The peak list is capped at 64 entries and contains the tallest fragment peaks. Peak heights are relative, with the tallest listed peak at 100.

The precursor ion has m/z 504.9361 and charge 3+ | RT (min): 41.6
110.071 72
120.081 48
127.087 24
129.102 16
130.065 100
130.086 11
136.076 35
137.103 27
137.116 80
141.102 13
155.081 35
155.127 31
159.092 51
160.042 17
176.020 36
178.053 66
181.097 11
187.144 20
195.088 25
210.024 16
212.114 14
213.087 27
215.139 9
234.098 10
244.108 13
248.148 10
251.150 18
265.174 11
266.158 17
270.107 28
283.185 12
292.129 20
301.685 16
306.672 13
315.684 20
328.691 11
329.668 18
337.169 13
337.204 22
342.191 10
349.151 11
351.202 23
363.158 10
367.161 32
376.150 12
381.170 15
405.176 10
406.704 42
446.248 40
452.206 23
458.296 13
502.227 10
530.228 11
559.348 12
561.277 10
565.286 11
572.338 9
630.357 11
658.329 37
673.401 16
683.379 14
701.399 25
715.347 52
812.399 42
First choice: K[Label:13C(6)15N(2)]LHGWAPGPDYQK[Label:13C(6)15N(2)] [very strong, 99%]
Calculated mass: 1511.7856 Da
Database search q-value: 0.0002
Protein match: Protein PRRC2B (PRRC2B, Q5JSZ5)
Protein positions: 457-469
Species: Homo sapiens
Observed mass: 1511.786 Da
Residues whose order the peaks leave open: K1-W5
Assignments: y1 155.127, y2 283.185, y3 446.248, y4 561.277, y5 658.329, y5++ 329.668, y6 715.347, y7 812.399, y7++ 406.704, b5 630.357, b5++ 315.684, b6 701.399, b6++ 351.202, y1-H2O 137.116, y2-H2O 265.174, y2-NH3 266.158, b6-H2O 683.379, b6-H2O++ 342.191, a6 673.401, internal-GPD 270.107, internal-PGPD 367.161, internal-PDY 376.150, internal-HGWA 452.206, H immonium 110.071, Y immonium 136.076, W immonium 159.092

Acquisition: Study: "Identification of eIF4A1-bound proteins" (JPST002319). Sample species: Homo sapiens. Recorded for this sample: strain: HEK293; material: cells; extract: streptavidin pulldown; silac mix: light naive cells vs heavy SBP-tagged eIF4A1-expressing cells. Proteolysis was carried out with trypsin. The instrument in this experiment was Q Exactive.